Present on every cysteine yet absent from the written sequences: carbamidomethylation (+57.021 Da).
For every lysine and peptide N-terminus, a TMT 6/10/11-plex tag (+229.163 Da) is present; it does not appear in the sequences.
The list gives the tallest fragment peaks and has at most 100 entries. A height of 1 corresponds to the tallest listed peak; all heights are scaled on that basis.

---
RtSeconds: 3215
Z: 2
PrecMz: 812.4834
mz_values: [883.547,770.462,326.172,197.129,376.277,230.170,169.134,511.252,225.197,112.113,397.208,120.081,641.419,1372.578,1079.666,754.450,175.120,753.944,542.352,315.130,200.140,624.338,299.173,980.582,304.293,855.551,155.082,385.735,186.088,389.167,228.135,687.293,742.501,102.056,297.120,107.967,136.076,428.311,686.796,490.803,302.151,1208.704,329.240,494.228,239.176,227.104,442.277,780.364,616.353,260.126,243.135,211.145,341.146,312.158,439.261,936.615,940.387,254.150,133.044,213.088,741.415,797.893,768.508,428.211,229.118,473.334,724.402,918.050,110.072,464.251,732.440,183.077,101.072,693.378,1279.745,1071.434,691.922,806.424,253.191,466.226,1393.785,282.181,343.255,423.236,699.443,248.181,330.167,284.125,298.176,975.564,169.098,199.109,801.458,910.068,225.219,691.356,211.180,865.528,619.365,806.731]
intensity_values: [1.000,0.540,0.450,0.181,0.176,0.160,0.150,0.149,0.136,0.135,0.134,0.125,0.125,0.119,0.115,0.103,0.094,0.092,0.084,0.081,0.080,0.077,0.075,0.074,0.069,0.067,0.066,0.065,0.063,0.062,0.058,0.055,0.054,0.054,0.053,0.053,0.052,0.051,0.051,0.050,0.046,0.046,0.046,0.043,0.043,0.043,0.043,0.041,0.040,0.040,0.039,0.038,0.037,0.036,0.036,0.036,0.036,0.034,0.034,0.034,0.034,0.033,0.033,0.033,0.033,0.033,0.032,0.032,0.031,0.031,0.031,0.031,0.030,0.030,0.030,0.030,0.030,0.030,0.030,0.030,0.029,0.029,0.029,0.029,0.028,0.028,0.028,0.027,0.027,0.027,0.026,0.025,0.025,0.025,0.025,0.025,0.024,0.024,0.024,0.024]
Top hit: VVNVELPVEANLV (0.99)
Modified residues: only the fixed ones; Elemental formula: C71[13C]4H127N16[15N]O22; Mass error: +4.7 ppm; Organism: Rattus norvegicus; Specificity: one end was not made by the enzyme
Assignments:
741.415,y7
329.240,b1
428.311,b2
542.352,b3
641.419,b4
770.462,b5
883.547,b6
1079.666,b8
1208.704,b9
1279.745,b10
1393.785,b11
865.528,b6-H2O
855.551,a6
297.120,internal EAN-H2O
299.173,internal ANL
315.130,internal EAN
326.172,internal PVE
397.208,internal PVEA
428.211,internal EANL
511.252,internal PVEAN
624.338,internal PVEANL
102.056,immonium E
230.170,tag ion

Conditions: In terms of species, the sample is from Rattus norvegicus. Recorded for this sample: material: adenohypophysis; multiplexed conditions: negative control and GnRH (gonadorelin) treated. Proteins were cut into peptides with trypsin. Peptides were fragmented with HCD and the spectra were recorded on Q Exactive HF.